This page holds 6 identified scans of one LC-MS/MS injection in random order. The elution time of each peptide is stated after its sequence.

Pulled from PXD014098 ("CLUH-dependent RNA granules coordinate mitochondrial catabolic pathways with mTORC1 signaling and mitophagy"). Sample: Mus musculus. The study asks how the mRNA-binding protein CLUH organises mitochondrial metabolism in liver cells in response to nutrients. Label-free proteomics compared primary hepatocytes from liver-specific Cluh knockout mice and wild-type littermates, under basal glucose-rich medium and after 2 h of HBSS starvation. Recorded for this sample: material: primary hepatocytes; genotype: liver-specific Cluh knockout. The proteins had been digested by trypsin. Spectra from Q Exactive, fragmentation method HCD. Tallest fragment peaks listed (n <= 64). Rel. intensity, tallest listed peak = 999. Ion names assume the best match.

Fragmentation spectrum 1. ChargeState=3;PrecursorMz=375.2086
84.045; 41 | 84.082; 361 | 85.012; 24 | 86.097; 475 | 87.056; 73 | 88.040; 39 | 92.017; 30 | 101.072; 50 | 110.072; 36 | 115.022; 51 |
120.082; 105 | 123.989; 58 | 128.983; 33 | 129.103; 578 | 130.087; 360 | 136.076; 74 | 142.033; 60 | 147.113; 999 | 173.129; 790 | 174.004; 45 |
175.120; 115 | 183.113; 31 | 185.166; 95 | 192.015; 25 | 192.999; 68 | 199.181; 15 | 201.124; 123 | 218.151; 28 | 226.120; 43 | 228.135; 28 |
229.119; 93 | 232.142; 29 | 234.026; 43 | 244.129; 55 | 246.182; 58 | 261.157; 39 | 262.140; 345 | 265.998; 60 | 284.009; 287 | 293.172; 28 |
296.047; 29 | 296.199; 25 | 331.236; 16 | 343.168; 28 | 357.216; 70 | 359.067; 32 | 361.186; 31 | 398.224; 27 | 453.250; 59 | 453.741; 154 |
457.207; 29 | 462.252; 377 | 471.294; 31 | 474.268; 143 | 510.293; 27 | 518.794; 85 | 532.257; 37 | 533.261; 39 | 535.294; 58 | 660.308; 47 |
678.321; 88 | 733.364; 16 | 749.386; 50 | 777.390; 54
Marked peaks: y1+ (147.113); y2+ (246.182); y4+ (510.293); y6++ (398.224); y7++ (462.252); y8++ (518.794); b2+ (201.124); b6+ (777.390); y1-H2O+ (129.103); y1-NH3+ (130.087); y7-H2O++ (453.250); y7-NH3++ (453.741); b2-H2O+ (183.113); a2+ (173.129); immonium E-H2O (84.045); immonium K-NH3 (84.082); immonium L/I (86.097); immonium Q (101.072); immonium Y (136.076)
Shortlist:
- SLQREYTVK, firm
Elution time: 32.1 minutes

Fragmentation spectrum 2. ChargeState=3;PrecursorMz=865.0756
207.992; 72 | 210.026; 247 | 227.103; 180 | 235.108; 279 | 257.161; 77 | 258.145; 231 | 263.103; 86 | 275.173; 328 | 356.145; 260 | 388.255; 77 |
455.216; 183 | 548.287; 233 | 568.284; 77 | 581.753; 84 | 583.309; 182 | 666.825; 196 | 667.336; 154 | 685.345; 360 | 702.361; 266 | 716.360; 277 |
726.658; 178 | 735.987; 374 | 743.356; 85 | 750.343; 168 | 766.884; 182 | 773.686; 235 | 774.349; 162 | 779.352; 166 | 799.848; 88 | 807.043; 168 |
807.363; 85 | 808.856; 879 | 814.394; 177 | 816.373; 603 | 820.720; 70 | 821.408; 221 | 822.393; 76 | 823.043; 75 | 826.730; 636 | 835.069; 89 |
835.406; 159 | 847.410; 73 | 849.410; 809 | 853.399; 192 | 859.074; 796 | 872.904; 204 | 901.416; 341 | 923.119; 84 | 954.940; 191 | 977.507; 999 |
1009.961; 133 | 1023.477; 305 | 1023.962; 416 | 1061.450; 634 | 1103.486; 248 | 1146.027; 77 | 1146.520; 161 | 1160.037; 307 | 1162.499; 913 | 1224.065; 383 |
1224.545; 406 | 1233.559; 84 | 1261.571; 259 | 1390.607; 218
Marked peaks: y2+ (275.173); y3+ (388.255); y4+ (548.287); y5+ (685.345); y6+ (814.394); y7+ (901.416); y8+ (1061.450); y9+ (1162.499); y9++ (581.753); y10+ (1261.571); y11+ (1390.607); y13++ (808.856); y14++ (872.904); y20+++ (826.730); b2+ (263.103); b6+ (750.343); b7+ (849.410); b8+ (977.507); b11++ (666.825); b12++ (716.360); b13++ (766.884); b16++ (954.940); b17++ (1023.477); b18++ (1103.486); b20++ (1224.065); y2-H2O+ (257.161); y2-NH3+ (258.145); y13-H2O++ (799.848); a2+ (235.108); parent-H2O+++ (859.074); internal-PE (227.103); internal-PEE (356.145); internal-PEEV (455.216)
Shortlist:
- DFTTREVKPEEVTC[Carbamidomethyl]SEHC[Carbamidomethyl]LQK, firm
Elution time: 76.2 minutes

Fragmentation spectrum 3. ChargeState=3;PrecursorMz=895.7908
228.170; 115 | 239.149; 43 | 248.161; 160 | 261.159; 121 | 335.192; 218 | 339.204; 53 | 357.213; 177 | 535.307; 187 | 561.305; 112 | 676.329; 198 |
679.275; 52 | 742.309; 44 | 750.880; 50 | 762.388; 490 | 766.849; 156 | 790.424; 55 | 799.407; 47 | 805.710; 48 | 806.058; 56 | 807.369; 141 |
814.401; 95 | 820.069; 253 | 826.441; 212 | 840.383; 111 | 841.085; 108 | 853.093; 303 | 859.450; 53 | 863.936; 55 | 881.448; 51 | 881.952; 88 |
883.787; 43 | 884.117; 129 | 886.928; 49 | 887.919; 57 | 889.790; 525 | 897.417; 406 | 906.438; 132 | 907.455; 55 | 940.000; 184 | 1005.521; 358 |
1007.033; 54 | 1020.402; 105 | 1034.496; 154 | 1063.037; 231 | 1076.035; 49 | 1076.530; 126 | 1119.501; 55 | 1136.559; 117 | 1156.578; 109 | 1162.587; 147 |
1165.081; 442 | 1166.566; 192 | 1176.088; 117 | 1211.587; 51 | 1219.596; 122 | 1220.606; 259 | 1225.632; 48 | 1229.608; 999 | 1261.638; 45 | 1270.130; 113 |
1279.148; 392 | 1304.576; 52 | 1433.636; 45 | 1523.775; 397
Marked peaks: y2+ (248.161); y3+ (335.192); y5+ (535.307); y10+ (1225.632); y13+ (1523.775); y13++ (762.388); y14++ (826.441); y16++ (940.000); y17++ (1005.521); y18++ (1063.037); y19++ (1136.559); y20++ (1165.081); y21++ (1229.608); y21+++ (820.069); y22++ (1279.148); y22+++ (853.093); b2+ (228.170); b3+ (357.213); b5+ (561.305); b6+ (676.329); b7+ (807.369); b8+ (906.438); b9+ (1034.496); b10+ (1162.587); b18++ (1076.035); b20++ (1176.088); b21++ (1219.596); b22++ (1270.130); y15-H2O++ (881.448); y15-NH3++ (881.952); y20-NH3++ (1156.578); y21-H2O++ (1220.606); b3-H2O+ (339.204); parent-H2O+++ (889.790)
Shortlist:
- KVEGFDMVQKPSNYERLESLSTK, firm
Elution time: 110.9 minutes

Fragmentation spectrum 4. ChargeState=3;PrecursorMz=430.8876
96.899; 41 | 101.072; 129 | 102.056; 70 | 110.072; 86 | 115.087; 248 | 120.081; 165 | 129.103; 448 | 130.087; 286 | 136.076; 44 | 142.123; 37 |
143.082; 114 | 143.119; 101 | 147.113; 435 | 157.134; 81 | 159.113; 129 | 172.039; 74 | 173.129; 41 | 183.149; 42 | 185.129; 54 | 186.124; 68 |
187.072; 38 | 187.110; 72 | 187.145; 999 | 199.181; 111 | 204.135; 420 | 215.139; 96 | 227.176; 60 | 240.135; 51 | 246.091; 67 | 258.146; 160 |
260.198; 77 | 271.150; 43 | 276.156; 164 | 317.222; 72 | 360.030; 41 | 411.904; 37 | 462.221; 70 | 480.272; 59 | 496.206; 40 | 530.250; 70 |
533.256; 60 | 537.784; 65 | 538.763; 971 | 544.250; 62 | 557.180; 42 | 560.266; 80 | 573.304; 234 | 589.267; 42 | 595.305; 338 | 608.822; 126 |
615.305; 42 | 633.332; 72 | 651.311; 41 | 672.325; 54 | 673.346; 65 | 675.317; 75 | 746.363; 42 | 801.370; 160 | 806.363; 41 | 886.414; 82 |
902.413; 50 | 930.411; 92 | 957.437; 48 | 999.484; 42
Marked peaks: y1+ (147.113); y2+ (276.156); y4+ (462.221); y5+ (533.256); y9++ (538.763); y10++ (595.305); b2+ (215.139); y1-H2O+ (129.103); y1-NH3+ (130.087); y2-H2O+ (258.146); y9-NH3++ (530.250); a2+ (187.145); internal-GE (187.072); internal-NR (271.150); immonium E (102.056)
Shortlist:
- TLNRLC[Carbamidomethyl]AGEEK, firm
Elution time: 33.3 minutes

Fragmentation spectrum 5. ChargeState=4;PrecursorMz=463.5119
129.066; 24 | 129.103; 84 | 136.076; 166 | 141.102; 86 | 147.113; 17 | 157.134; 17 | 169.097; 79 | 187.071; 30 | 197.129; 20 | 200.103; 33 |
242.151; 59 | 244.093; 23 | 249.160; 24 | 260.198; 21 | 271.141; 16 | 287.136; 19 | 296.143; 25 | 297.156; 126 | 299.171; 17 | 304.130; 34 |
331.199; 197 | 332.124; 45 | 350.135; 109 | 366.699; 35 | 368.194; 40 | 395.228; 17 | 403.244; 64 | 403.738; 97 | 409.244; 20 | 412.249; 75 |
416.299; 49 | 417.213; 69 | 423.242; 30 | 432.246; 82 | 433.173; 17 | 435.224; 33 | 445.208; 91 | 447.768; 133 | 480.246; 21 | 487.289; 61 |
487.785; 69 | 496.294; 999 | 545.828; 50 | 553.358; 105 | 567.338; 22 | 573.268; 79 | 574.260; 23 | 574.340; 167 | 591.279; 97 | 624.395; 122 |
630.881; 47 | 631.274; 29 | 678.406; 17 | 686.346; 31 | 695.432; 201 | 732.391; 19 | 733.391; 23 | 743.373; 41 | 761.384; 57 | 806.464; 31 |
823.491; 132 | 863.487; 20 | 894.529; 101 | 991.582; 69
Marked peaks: y1+ (147.113); y2+ (260.198); y3+ (416.299); y4+ (553.358); y5+ (624.395); y6+ (695.432); y7+ (823.491); y7++ (412.249); y8+ (894.529); y8++ (447.768); y9+ (991.582); y9++ (496.294); y9+++ (331.199); y10++ (545.828); y11++ (574.340); y12++ (630.881); b2+ (187.071); b3+ (350.135); b5+ (591.279); b7+ (761.384); y1-H2O+ (129.103); y6-NH3+ (678.406); y7-NH3+ (806.464); y7-NH3++ (403.738); y9-NH3++ (487.785); b3-H2O+ (332.124); b4-H2O+ (445.208); b5-H2O+ (573.268); b6-H2O+ (686.346); b7-H2O+ (743.373); a7+ (733.391); internal-PA-CO (141.102); internal-PA (169.097); internal-VP (197.129); internal-AQ (200.103); internal-LQ (242.151); internal-AQA (271.141); internal-PAQ (297.156); internal-QIG (299.171); internal-PAQA (368.194); immonium Y (136.076)
Shortlist:
- EGYLQIGVPAQAAHRLK, firm
Elution time: 104.4 minutes

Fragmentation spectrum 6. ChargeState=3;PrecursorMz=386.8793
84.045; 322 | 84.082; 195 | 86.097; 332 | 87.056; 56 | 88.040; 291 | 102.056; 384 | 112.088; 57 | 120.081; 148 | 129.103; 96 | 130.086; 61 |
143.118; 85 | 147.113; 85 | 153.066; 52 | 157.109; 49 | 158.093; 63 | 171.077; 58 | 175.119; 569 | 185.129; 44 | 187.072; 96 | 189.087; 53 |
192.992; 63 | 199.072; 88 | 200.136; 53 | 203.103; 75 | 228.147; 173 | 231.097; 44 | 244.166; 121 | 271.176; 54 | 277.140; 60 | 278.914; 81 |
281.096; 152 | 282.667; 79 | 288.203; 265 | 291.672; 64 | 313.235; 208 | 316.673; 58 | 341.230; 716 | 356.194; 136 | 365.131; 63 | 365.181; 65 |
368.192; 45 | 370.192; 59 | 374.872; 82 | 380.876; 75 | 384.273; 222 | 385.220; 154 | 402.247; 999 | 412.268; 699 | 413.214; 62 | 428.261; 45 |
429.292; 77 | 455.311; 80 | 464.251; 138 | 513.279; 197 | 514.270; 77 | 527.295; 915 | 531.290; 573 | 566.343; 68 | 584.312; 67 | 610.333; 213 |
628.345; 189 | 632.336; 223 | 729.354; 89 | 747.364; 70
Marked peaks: y1+ (175.119); y2+ (288.203); y3+ (402.247); y4+ (531.290); y5+ (632.336); y5++ (316.673); y6+ (747.364); b2+ (228.147); b3+ (341.230); b4+ (412.268); b5+ (527.295); b6+ (628.345); y1-H2O+ (157.109); y1-NH3+ (158.093); y2-NH3+ (271.176); y3-NH3+ (385.220); y4-H2O+ (513.279); y6-H2O+ (729.354); y6-H2O++ (365.181); b6-H2O+ (610.333); b7-H2O++ (370.192); a3+ (313.235); a4+ (384.273); parent-H2O+++ (380.876); internal-AL (185.129); internal-AD (187.072); internal-TE-CO (203.103); internal-TE (231.097); immonium E-H2O (84.045); immonium L/I (86.097); immonium N (87.056); immonium D (88.040); immonium E (102.056); immonium R-NH3 (112.088)
Shortlist:
- RALADTENLR, firm
Elution time: 40.5 minutes